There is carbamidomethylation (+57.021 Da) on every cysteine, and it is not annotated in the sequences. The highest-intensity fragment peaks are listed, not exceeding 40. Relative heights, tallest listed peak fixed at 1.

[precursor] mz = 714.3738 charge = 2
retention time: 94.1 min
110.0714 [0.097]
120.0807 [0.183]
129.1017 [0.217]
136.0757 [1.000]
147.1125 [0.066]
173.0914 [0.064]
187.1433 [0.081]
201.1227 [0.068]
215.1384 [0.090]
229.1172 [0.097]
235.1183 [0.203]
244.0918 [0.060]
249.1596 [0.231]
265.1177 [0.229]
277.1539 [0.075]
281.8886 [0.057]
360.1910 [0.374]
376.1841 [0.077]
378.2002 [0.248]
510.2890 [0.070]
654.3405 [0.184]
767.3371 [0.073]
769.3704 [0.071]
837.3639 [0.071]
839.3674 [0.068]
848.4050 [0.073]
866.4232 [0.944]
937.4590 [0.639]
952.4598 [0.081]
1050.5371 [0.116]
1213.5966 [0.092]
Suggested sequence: LTYIAPDGSYSLK, probability 0.99
Mods: none
Calculated mass: 1426.7344 Da
Precursor error: -0.9 ppm
Share of listed intensity explained: 82%
Bonds covered: 8 of 12
Protein: H(+)-transporting two-sector ATPase (PBANKA_1410400, A0A509ARF6)
Location: 170-182
Protein's organism: Plasmodium berghei
Precursor neutral mass: 1426.733 Da
Order not shown by the fragments: L1-T2, G8-S9, Y10-L12
Ion assignments:
129.1017 y1-H2O
136.0757 Imm-Y
147.1125 y1
187.1433 a2
201.1227 SL internal
215.1384 b2
249.1596 YI-CO internal
265.1177 TY internal
277.1539 YI internal
360.1910 b3-H2O
376.1841 y7-H2O²⁺
378.2002 b3
510.2890 y4
654.3405 y6
769.3704 y7
848.4050 y8-H2O
866.4232 y8
937.4590 y9
1050.5371 y10
1213.5966 y11

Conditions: Enzyme used for proteolysis: trypsin. Recorded on Q Exactive Plus.